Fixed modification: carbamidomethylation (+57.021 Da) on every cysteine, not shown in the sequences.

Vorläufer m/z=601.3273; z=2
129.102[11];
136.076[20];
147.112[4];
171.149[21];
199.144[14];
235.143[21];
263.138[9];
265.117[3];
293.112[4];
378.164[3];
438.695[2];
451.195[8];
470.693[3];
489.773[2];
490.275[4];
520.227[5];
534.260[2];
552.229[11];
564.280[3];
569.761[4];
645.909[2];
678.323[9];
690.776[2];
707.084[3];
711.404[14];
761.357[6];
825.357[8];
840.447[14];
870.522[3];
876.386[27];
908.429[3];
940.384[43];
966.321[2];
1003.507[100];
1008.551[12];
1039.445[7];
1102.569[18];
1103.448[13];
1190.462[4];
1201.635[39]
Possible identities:
- VVYEFSTTKK (99%)
Mods: none
Calculated mass: 1200.6390 Da
Mass error: +0.8 ppm
Intensity explained: 52%
Bond coverage: 5 of 9
Organism: Homo sapiens
Order not fixed by the main ion series: F5-K9
Ions assigned:
129.10	y1-H2O
136.08	imm. Y
147.11	y1
171.15	a2
199.14	b2
235.14	int(VY-CO)
263.14	int(VY)
265.12	int(YE-CO)
293.11	int(YE)
711.40	y6
840.45	y7
1003.51	y8
1102.57	y9

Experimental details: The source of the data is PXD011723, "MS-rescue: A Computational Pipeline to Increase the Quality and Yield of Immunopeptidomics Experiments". organism=Homo sapiens. The spectra come from peptides that were not subjected to protease digestion. Data were collected on Orbitrap Fusion Lumos.